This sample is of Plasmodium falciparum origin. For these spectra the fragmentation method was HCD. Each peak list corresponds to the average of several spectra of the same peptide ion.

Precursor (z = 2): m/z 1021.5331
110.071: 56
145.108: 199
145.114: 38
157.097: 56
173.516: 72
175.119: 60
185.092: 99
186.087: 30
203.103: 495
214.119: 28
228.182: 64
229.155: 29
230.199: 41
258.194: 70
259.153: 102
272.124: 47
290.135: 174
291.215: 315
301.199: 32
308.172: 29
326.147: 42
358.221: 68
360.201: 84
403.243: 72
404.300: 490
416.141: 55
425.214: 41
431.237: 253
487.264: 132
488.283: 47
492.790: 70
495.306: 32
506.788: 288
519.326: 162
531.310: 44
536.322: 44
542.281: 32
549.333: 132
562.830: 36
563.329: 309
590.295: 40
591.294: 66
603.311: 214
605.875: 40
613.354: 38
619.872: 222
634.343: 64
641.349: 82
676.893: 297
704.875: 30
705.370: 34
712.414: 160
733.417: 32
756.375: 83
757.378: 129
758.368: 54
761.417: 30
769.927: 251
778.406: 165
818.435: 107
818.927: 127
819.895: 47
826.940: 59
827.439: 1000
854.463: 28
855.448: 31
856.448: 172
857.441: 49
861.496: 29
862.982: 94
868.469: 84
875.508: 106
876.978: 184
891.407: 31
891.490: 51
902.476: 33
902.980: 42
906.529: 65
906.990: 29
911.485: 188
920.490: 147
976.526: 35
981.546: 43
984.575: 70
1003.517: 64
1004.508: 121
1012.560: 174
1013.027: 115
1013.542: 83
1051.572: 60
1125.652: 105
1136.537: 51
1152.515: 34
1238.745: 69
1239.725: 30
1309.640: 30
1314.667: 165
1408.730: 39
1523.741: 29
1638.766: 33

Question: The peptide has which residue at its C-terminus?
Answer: Lysine, symbol K.

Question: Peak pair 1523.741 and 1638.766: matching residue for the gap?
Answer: Peak-to-peak difference 115.025; matches aspartate (D), residue mass 115.027.

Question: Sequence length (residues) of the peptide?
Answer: Residues: 13.

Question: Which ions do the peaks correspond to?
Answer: 404.300 (y2), 291.215 (y1), 145.108 (whole tag), 778.406 (y10 2+), 519.326 (y3), 487.264 (b3), 1013.027 (parent-NH3 2+), 259.153 (b1), 1013.542 (parent-NH3 2+ isotope), 358.221 (b2), 906.529 (b5), 1136.537 (y8), 819.895 (b11 2+), 1408.730 (b9), 1638.766 (b11), 733.417 (y5), 1309.640 (b8), 1523.741 (b10)

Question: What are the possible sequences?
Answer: (+144.10)-NVEFK(+144.10)C(+57.02)ENVDDLK(+144.10)
How sure: confident, 99%

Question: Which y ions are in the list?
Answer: y1, y2, y3, y5, y8 and y10.

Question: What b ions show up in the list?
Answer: b1, b2, b3, b5, b8, b9, b10 and b11.

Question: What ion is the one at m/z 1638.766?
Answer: That peak, m/z 1638.766, is b11: the first 11 residues (NVEFKCENVDD), charge 1+.